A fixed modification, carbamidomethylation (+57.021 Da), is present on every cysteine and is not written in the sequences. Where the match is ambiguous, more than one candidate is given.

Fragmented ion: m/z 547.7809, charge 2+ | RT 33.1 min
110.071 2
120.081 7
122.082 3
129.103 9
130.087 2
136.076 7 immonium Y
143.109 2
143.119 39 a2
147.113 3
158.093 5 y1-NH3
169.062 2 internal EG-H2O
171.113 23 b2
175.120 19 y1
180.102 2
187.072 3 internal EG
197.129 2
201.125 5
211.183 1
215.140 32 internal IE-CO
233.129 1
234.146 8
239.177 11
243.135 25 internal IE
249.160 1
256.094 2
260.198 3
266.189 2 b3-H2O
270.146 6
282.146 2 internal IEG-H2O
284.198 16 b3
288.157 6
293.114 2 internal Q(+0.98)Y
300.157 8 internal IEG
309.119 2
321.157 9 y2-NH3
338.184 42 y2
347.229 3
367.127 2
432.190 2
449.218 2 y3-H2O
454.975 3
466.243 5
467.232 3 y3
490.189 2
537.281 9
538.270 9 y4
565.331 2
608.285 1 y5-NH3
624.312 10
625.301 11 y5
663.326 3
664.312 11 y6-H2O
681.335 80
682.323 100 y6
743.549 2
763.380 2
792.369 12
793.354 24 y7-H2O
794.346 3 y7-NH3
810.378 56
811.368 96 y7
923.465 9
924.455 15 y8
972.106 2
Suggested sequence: GLIEGSAQ(+0.98)YR
Est. probability: 0.99
Modified residues: deamidation on Q8; Elemental formula: C47H75N13O17; Calculated mass: 1093.5404 Da; Mass error: +6.3 ppm; Cleavages seen: 8 of 9; Precursor neutral mass: 1093.547 Da

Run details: Origin (species): Homo sapiens. Proteins were cut into peptides with trypsin. The peptide ions were fragmented by HCD.